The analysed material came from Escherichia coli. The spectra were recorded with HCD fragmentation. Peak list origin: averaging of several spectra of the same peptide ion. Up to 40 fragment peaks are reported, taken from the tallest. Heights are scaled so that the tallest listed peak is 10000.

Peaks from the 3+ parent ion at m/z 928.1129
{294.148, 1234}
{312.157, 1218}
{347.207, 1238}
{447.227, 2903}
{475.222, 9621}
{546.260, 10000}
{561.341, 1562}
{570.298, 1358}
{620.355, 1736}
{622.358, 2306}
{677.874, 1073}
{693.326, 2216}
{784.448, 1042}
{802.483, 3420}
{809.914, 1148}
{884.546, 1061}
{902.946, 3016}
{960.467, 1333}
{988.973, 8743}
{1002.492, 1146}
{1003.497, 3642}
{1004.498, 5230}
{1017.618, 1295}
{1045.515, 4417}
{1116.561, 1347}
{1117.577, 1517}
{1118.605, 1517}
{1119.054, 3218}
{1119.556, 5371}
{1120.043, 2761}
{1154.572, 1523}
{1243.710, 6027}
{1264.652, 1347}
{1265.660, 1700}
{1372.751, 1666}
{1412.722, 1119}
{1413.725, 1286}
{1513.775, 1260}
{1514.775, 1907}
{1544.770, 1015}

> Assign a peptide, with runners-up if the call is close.
#1 Q(pyro)TVYAFLGDGEMDEPESKGAITIATR (0.99)

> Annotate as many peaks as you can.
294.148	b3-H2O
312.157	b3
347.207	y3
447.227	a4
475.222	b4
546.260	b5
561.341	y5
570.298	PESKGA internal
622.358	y12^2
677.874	y13-H2O^2
693.326	b6
802.483	y8
809.914	y15^2
902.946	y17^2
960.467	y18^2
988.973	y19^2
1017.618	y10
1045.515	y20^2
1119.054	y21^2
1119.556	y21^2 isotope
1120.043	y21^2 2nd isotope
1154.572	y22^2
1243.710	y12
1372.751	y13